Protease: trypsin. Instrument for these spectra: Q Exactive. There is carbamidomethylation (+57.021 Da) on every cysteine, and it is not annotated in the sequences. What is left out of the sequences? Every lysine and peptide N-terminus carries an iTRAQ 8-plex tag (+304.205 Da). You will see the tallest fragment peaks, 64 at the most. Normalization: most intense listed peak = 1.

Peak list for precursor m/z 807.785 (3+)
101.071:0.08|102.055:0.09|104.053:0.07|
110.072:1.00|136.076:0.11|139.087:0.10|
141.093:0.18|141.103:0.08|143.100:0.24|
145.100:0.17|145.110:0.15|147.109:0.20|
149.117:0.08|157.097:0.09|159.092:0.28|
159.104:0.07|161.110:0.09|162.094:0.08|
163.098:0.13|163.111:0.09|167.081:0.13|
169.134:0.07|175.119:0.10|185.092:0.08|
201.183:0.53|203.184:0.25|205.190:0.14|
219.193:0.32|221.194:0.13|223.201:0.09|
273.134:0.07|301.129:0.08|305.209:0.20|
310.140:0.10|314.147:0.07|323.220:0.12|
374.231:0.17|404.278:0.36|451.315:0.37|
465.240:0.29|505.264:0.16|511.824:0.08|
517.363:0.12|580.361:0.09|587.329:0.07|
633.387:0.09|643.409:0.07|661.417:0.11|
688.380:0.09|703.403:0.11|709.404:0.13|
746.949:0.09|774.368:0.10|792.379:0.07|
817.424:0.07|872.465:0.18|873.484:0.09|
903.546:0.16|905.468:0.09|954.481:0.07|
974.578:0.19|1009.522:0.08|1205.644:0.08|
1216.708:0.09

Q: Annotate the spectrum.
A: 451.315 y1 +K, 580.361 y2 +E, 709.404 y3 +E, 872.465 y4 +Y, 1009.522 y5 +H, 505.264 y5 2+, 1205.644 y7 +PV, 404.278 b1 +V, 517.363 b2 +L, 661.417 b4 +GS, 903.546 b6 +LE, 974.578 b7 +A, 1216.708 b9 +LE, 643.409 b4-H2O, 102.055 imm E, 110.072 imm H, 136.076 imm Y

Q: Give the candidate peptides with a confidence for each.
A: {"VLGSLEALEPVHYEEK": "very strong"}